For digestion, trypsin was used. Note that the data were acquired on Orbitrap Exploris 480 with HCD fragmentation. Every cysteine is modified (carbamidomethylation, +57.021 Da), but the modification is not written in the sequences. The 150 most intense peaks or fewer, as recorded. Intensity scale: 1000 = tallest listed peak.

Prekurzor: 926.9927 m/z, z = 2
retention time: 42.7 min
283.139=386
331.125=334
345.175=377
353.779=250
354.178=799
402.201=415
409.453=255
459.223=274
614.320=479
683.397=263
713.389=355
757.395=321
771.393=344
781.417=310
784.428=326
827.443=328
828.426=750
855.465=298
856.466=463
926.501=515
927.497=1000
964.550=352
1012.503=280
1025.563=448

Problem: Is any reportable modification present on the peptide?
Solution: No, none.

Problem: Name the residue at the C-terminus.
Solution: Serine [S].

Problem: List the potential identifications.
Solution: SQDVLAVAAAVAQAVGGPAAS - secure

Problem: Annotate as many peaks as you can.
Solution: 331.125: b3 | 345.175: y4 | 402.201: y5 | 459.223: y6 | 614.320: b6 | 713.389: b7 | 757.395: y9 | 784.428: b8 | 828.426: y10 | 855.465: b9 | 1025.563: b11

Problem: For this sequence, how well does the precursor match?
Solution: m/z calculated: 926.9918. Resulting error: +1.0 ppm.

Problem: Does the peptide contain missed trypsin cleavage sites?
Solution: No site was missed.